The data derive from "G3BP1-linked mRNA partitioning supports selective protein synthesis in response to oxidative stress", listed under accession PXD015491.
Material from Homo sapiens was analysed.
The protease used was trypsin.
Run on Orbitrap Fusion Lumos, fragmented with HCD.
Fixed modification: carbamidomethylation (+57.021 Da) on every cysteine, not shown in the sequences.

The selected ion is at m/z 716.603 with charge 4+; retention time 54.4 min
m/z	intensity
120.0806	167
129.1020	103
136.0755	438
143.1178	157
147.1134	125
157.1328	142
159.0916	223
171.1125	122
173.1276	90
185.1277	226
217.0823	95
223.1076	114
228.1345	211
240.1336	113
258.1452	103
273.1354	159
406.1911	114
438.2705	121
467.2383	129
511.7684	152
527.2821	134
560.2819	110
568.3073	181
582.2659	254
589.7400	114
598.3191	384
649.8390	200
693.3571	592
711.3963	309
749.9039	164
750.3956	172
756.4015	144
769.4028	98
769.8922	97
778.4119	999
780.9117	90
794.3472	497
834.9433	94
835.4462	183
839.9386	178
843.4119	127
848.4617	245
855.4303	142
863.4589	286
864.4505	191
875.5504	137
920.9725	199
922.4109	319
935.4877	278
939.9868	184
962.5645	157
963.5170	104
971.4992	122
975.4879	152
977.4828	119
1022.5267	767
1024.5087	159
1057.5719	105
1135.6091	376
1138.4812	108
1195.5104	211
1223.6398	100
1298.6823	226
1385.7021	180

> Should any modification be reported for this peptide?
Yes, this peptide carries a heavy SILAC label on R3 and a heavy SILAC label on R25.

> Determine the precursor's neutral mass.
In daltons, 2862.383, from (m/z − 1.00728) × 4.

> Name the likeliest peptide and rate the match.
NWR[Label:13C(6)15N(4)]DPDQTDGLGLSYLSSHIANVER[Label:13C(6)15N(4)]
Est. probability: 0.99

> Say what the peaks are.
y(1): 185.1277
y(4): 527.2821
y(5): 598.3191
y(6): 711.3963
y(7): 848.4617
y(8): 935.4877
y(9): 1022.5267
y(9)²⁺: 511.7684
y(10): 1135.6091
y(10)²⁺: 568.3073
y(11): 1298.6823
y(11)²⁺: 649.8390
y(12): 1385.7021
y(12)²⁺: 693.3571
y(13)²⁺: 749.9039
y(14)²⁺: 778.4119
y(15)²⁺: 834.9433
y(16)²⁺: 863.4589
y(17)²⁺: 920.9725
y(18)²⁺: 971.4992
b(3): 467.2383
b(4): 582.2659
b(6): 794.3472
b(7): 922.4109
b(9): 1138.4812
b(10): 1195.5104
y(14)-H2O²⁺: 769.4028
y(14)-NH3²⁺: 769.8922
b(10)-NH3²⁺: 589.7400
a(2): 273.1354
int GL-CO: 143.1178
int GL: 171.1125
int TD: 217.0823
int GLG: 228.1345
int GLS-H2O: 240.1336
int GLS: 258.1452
imm Y: 136.0755
imm W: 159.0916
y(15)²⁺ isotope: 835.4462

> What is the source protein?
Gelsolin (GSN, P06396), residues 395 to 419.